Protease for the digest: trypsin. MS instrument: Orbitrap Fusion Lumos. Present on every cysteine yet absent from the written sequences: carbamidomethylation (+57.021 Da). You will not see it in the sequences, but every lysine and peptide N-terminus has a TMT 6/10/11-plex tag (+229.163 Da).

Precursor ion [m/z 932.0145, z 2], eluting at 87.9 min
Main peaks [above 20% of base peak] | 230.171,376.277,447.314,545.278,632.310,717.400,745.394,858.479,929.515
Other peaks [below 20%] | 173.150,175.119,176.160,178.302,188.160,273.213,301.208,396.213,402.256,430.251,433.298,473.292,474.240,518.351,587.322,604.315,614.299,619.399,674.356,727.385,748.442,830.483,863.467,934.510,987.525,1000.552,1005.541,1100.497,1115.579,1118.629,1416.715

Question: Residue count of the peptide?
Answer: The peptide is 14 residues long.

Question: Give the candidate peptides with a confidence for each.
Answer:
1) AEDSLLAADETAAK - 0.99

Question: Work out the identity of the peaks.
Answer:
  376.277 y1
  447.314 y2
  518.351 y3
  619.399 y4
  748.442 y5
  863.467 y6
  934.510 y7
  1005.541 y8
  1118.629 y9
  301.208 b1
  430.251 b2
  545.278 b3
  632.310 b4
  745.394 b5
  858.479 b6
  929.515 b7
  1000.552 b8
  1115.579 b9
  1416.715 b12
  987.525 y8-H2O
  614.299 b4-H2O
  727.385 b5-H2O
  273.213 a1
  402.256 a2
  604.315 a4
  717.400 a5
  830.483 a6
  230.171 cleaved tag

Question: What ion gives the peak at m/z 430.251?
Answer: The identity of the m/z 430.251 peak is b2: the first 2 residues (AE), charge 1+.

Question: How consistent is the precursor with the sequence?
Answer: Referenced to the computed m/z of 932.0092, the error is +5.7 ppm.

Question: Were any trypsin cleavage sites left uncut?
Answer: No site was missed.